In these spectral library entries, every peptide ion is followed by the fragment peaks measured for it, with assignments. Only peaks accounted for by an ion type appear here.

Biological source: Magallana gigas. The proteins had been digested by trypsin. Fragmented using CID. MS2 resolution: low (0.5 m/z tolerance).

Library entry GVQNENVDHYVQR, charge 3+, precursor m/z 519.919
701.51,1000 (y11²⁺)
692.71,256 (b12²⁺ or y11-H2O²⁺)
637.48,562 (y10²⁺)
580.45,73 (y9²⁺)
468.10,976 (y11³⁺)
458.96,34 (y7²⁺)
409.23,39 (y6²⁺)
Confidence in the match: 99%

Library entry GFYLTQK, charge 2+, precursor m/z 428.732
710.35,43 (b6)
653.33,325 (y5+i)
652.34,1000 (y5)
583.31,13 (b5+i)
582.19,26 (b5)
490.28,54 (y4+i)
489.27,230 (y4)
482.22,22 (b4+i)
481.23,83 (b4)
419.96,427 (precursor-H2O²⁺)
377.25,20 (y3+i)
376.21,169 (y3)
369.27,22 (b3+i)
368.22,139 (b3)
326.78,115 (y5²⁺)
205.05,208 (b2)
177.05,285 (a2)
136.06,55 (imm(Y))
Confidence in the match: 99%

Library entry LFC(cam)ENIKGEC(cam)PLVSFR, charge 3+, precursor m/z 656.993
1252.59,19 (b10+i)
1251.59,29 (b10)
1091.52,33 (b9)
928.67,97 (y15²⁺)
879.73,24 (y7+i)
878.56,53 (y7)
855.19,1000 (y14²⁺)
775.17,265 (y13²⁺)
760.46,26 (b6-NH3)
719.49,97 (y6+i)
718.49,228 (y6)
710.58,93 (y12²⁺)
626.45,114 (b10²⁺)
619.70,96 (y15³⁺)
597.02,70 (y10²⁺)
570.63,344 (y14³⁺)
546.38,26 (b9²⁺)
509.25,17 (y4+i)
508.32,72 (y4)
439.82,79 (y7²⁺)
421.24,37 (b3)
409.32,70 (y3)
359.89,78 (y6²⁺)
261.24,45 (b2)
233.25,61 (a2)
Confidence in the match: 99%

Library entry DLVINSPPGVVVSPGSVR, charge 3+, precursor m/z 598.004
992.62,184 (b10)
733.20,558 (y15²⁺)
716.37,511 (b15²⁺)
701.43,490 (y7)
676.63,1000 (y14²⁺)
639.65,447 (b13²⁺)
619.67,182 (y13²⁺)
576.07,459 (y12²⁺)
555.50,202 (b5)
546.56,483 (b11²⁺)
537.42,164 (b11-H2O²⁺ or b5-H2O)
516.47,232 (y5+i)
515.34,769 (y5)
496.95,196 (b10²⁺)
441.39,158 (b4 or y9-H2O²⁺)
328.29,195 (b3)
Confidence in the match: 99%

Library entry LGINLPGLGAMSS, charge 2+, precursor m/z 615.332
1124.58,13 (b12)
1038.49,38 (b11+i)
1037.52,105 (b11)
946.52,22 (y10)
907.57,22 (b10+i)
906.52,58 (b10)
835.44,21 (b9)
833.45,22 (y9+i)
832.42,96 (y9)
779.58,29 (b8+i)
778.47,191 (b8)
761.45,27 (b8-NH3)
720.33,148 (y8+i)
719.34,1000 (y8)
701.38,21 (y8-H2O)
606.44,345 (precursor-H2O²⁺)
512.26,64 (b5+i)
511.30,510 (b5)
495.31,12 (b5-NH3+i)
494.27,166 (b5-NH3)
483.31,96 (a5)
452.18,108 (y5)
399.25,12 (b4+i)
398.28,91 (b4)
324.16,30 (y3)
193.04,17 (y2)
Confidence in the match: 99%